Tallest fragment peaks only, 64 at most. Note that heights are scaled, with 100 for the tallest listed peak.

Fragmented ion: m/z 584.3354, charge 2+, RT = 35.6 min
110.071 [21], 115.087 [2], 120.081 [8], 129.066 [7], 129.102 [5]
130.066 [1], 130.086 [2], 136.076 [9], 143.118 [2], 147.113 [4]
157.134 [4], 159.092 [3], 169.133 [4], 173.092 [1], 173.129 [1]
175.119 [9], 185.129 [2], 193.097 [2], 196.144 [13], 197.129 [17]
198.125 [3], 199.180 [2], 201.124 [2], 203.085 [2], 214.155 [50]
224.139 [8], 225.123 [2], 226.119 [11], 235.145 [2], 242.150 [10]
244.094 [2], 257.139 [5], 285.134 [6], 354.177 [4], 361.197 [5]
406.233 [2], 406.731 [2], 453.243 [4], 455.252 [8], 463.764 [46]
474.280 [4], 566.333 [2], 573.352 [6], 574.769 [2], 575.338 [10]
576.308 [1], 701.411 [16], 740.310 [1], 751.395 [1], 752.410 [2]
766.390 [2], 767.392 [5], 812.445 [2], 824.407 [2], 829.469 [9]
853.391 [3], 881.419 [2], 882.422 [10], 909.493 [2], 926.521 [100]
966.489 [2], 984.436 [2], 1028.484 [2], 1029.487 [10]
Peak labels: imm. W (159.092) | y1 (175.119) | internal PQ-28 (198.125) | a2 (214.155) | b2-18 (224.139) | b2-17 (225.123) | internal PQ (226.119) | b2 (242.150) | internal PQQ (354.177) | y2 (361.197) | internal PQQV (453.243) | y7-17(2+) (455.252) | y7(2+) (463.764) | y3 (474.280) | internal PQQVI (566.333) | y4 (573.352) | y5 (701.411) | internal PQQVIW (752.410) | y6-17 (812.445) | y6 (829.469) | y7-17 (909.493) | y7 (926.521)
Match: QIPQQVIWR
Certainty: very strong, 99%
PTMs: none
Monoisotopic mass: 1166.6560 Da
Error: +0.2 ppm
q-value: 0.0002

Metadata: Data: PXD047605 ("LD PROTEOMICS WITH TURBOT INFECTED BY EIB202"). This sample is of Scophthalmus maximus origin. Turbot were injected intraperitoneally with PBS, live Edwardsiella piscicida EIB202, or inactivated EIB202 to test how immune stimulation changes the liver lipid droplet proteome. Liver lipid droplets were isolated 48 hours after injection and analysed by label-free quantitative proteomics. Recorded for this sample: material: liver lipid droplets; time: 48 hours post-injection; treatment: PBS injection (control). The protease used was trypsin. MS/MS on Q Exactive HF, fragmentation by HCD.